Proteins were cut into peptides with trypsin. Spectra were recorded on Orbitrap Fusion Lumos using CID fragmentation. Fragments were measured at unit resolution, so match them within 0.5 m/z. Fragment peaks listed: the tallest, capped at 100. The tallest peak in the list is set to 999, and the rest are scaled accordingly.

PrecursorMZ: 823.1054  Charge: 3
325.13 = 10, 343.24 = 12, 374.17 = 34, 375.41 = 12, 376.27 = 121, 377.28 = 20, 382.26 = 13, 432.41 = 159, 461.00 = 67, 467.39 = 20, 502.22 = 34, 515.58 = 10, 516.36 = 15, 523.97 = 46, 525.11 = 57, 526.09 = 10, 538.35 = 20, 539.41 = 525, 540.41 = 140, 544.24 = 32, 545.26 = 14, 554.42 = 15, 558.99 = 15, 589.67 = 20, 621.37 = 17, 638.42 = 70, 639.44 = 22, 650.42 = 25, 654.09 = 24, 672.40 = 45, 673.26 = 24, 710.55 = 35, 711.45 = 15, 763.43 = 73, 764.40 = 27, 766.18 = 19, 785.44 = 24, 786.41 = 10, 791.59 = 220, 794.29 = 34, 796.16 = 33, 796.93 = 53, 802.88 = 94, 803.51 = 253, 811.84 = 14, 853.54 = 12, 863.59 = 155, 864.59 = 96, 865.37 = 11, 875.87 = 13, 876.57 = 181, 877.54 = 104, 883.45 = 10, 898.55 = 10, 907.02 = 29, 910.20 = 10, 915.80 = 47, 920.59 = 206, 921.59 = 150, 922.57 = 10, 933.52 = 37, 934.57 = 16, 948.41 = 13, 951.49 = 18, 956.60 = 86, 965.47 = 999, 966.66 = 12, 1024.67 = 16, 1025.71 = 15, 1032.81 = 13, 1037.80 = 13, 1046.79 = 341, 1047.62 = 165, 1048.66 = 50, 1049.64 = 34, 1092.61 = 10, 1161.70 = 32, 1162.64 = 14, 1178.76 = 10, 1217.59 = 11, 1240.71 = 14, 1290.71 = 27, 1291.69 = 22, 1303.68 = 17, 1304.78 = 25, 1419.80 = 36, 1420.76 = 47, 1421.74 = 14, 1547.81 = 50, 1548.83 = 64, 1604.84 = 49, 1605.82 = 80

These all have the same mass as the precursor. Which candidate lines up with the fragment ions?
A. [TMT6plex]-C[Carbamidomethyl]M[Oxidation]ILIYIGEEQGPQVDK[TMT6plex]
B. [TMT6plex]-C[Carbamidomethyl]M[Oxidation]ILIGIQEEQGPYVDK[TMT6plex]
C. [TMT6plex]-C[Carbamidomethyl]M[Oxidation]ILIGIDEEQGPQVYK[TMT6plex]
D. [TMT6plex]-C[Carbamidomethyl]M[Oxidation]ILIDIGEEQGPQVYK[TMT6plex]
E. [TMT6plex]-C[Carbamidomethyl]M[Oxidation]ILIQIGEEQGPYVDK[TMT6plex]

C, sequence [TMT6plex]-C[Carbamidomethyl]M[Oxidation]ILIGIDEEQGPQVYK[TMT6plex]. For the b and y ions, the match counts are 5 for A, 12 for B, 25 for C, 21 for D and 8 for E.

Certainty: 0.99
Labelled peaks: 376.27 is y1, 539.41 is y2, 638.42 is y3, 863.59 is y5, 432.41 is y5++, 920.59 is y6, 461.00 is y6++, 654.09 is y9++, 650.42 is b3, 763.43 is b4, 876.57 is b5, 933.52 is b6, 1161.70 is b8, 1290.71 is b9, 1419.80 is b10, 710.55 is b10++, 1547.81 is b11, 1604.84 is b12, 802.88 is b12++, 965.47 is b15++, 1046.79 is b16++, 377.28 is y1 iso1, 540.41 is y2 iso1, 639.44 is y3 iso1, 764.40 is b4 iso1, 864.59 is y5 iso1, 877.54 is b5 iso1, 921.59 is y6 iso1, 934.57 is b6 iso1, 1162.64 is b8 iso1, 1291.69 is b9 iso1